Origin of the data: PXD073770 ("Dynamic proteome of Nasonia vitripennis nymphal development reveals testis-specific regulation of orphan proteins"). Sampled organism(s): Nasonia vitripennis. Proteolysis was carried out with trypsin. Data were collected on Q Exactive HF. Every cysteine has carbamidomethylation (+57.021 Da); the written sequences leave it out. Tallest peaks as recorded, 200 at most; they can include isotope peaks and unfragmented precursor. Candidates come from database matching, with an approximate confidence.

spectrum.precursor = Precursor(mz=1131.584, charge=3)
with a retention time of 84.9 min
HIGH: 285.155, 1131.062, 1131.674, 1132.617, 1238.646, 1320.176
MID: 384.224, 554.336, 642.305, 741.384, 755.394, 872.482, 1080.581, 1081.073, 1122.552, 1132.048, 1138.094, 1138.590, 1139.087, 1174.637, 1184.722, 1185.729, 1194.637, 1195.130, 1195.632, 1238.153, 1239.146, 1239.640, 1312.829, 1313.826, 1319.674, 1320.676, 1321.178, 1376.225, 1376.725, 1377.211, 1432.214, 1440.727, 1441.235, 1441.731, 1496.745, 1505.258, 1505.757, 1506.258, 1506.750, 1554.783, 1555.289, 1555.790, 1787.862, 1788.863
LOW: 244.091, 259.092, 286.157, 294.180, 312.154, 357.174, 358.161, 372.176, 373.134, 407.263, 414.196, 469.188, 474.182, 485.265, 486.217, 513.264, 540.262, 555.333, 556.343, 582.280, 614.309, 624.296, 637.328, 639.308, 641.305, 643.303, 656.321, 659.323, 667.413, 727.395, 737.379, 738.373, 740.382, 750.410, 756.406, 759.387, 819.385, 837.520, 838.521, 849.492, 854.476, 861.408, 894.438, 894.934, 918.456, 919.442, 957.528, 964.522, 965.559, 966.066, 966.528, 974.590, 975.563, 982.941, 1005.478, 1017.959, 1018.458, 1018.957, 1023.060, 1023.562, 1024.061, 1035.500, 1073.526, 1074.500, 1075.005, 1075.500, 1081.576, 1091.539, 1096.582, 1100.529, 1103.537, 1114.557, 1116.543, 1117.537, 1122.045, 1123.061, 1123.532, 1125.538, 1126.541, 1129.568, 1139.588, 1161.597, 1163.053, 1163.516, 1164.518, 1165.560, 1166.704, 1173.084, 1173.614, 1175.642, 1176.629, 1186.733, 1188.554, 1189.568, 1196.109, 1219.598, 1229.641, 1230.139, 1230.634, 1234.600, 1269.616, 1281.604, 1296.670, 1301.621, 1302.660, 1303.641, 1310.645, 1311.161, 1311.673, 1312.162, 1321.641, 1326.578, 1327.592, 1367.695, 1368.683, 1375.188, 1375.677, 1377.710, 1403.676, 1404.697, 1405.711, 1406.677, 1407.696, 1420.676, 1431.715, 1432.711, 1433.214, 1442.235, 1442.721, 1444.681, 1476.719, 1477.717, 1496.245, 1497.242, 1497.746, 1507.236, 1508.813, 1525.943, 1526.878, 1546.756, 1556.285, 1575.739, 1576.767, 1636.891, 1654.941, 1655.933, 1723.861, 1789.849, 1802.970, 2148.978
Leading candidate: GVQVEELYSLDDDQFENVKPIHGLIFLFK (99%)
Formula: C158H238N36O47; Explained intensity: 54%; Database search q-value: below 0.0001; Taxon: Nasonia vitripennis; Observed mass: 3391.730 Da
Fragment matches: 294.18 y2; 407.26 y3; 554.34 y4; 667.41 y5; 837.52 y7; 974.59 y8; 1184.72 y10; 1312.83 y11; 1525.94 y13; 1654.94 y14; 965.56 y16++; 1023.06 y17++; 1080.58 y18++; 1138.09 y19++; 1194.64 y20++; 1238.15 y21++; 1319.67 y22++; 1376.23 y23++; 1440.73 y24++; 1505.26 y25++; 1554.78 y26++; 285.16 b3; 384.22 b4; 513.26 b5; 642.31 b6; 755.39 b7; 918.46 b8; 1005.48 b9; 1129.57 y19-NH3++; 1229.64 y21-NH3++; 1367.70 y23-NH3++; 1431.72 y24-H2O++; 1496.25 y25-H2O++; 1496.75 y25-NH3++; 624.30 b6-H2O; 737.38 b7-H2O; 738.37 b7-NH3; 1269.62 b22-H2O++; 614.31 a6; 727.40 a7; 244.09 int DQ; 259.09 int EE; 357.17 int QVE; 358.16 int VEE; 372.18 int EEL; 486.22 int QVEE; 286.16 b3 M+1; 643.30 b6 M+1; 838.52 y7 M+1; 966.07 y16++ M+1; 1023.56 y17++ M+1; 1024.06 y17++ M+2; 1138.59 y19++ M+1; 1139.09 y19++ M+2; 1139.59 y19++ M+3; 1185.73 y10 M+1; 1186.73 y10 M+2; 1195.13 y20++ M+1; 1195.63 y20++ M+2; 1230.14 y21-NH3++ M+1; 1230.63 y21-NH3++ M+2; 1238.65 y21++ M+1; 1239.15 y21++ M+2; 1239.64 y21++ M+3; 1313.83 y11 M+1; 1320.18 y22++ M+1; 1320.68 y22++ M+2; 1321.18 y22++ M+3; 1376.73 y23++ M+1; 1432.21 y24-H2O++ M+1; 1432.71 y24-H2O++ M+2; 1433.21 y24-H2O++ M+3; 1441.24 y24++ M+1; 1441.73 y24++ M+2; 1442.24 y24++ M+3; 1497.24 y25-NH3++ M+1; 1497.75 y25-NH3++ M+2; 1505.76 y25++ M+1; 1506.26 y25++ M+2; 1506.75 y25++ M+3; 1555.29 y26++ M+1; 1555.79 y26++ M+2; 1556.29 y26++ M+3; 1655.93 y14 M+1